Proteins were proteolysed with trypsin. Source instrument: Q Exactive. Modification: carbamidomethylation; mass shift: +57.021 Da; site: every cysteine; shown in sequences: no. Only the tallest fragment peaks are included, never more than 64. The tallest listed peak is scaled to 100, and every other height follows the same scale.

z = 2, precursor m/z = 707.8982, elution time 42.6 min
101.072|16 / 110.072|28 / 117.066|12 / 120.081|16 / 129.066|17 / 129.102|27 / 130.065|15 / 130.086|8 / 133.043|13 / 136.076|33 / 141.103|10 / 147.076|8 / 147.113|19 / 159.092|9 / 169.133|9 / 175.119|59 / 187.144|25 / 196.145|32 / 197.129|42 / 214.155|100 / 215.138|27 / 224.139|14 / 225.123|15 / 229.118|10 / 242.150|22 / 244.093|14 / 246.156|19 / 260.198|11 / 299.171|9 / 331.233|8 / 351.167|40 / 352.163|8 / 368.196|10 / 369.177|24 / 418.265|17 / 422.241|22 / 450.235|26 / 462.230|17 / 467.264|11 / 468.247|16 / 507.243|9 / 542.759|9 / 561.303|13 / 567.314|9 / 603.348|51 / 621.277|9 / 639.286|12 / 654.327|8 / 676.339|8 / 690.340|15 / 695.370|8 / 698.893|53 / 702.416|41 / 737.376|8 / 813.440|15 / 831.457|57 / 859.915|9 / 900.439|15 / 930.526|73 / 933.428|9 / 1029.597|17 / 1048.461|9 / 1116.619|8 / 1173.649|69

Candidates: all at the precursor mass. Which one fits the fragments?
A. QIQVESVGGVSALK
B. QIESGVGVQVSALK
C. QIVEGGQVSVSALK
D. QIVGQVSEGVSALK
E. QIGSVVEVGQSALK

E (QIGSVVEVGQSALK).

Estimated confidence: near certain, 99%
Peak labels:
a1: 101.072
y1-18: 129.102
y1-17: 130.086
y1: 147.113
a2: 214.155
b2-18: 224.139
b2-17: 225.123
VE internal: 229.118
b2: 242.150
y2: 260.198
b3: 299.171
y3: 331.233
b4-18: 368.196
b4-17: 369.177
y4: 418.265
b5-18: 467.264
b5-17: 468.247
b6-17: 567.314
y6: 603.348
b7-18: 695.370
parent-18^2+: 698.893
y7: 702.416
y8-18: 813.440
y8: 831.457
y9: 930.526
y10: 1029.597
y11: 1116.619
y12: 1173.649